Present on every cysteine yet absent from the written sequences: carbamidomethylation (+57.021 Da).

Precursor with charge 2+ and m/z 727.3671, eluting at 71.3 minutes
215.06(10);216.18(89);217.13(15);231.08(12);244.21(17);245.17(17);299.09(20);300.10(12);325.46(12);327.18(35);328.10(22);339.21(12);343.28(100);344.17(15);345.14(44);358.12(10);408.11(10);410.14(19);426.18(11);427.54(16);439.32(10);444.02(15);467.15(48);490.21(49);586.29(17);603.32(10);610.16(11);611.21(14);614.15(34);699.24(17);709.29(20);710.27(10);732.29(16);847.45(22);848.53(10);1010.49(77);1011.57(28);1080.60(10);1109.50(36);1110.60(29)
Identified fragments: {"343.28": "y3", "216.18": "b2", "1010.49": "y8", "490.21": "y4", "345.14": "b3", "1109.50": "y9", "327.18": "b3-H2O", "1110.60": "y9 13C", "1011.57": "y8 13C", "847.45": "y7", "586.29": "y5-NH3", "732.29": "y6", "444.02": "b4", "426.18": "b4-H2O", "848.53": "y7 13C", "603.32": "y5"}
Possible identities: {"NTEVYDEIFPVK": "high, 99%"}
PTMs: none
Molecular formula: C67H100N14O22
Calculated monoisotopic mass: 1452.7137 Da
Precursor mass error: +4.1 ppm
Matched intensity: 60%
Bond coverage: 8 of 11
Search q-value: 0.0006
Taxon: Bacillus subtilis
Observed mass: 1452.720 Da
Termini: one end was not made by the enzyme

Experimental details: The biological source of the sample is Bacillus subtilis subsp. subtilis NCIB 3610 = ATCC 6051 = DSM 10. Sample conditions: strain: NCIB 3610; material: pellicle biofilm cells; time: 28 h. Digested with trypsin. Ion dissociation was performed by HCD. Fragment masses are of low resolution, good to about 0.5 m/z.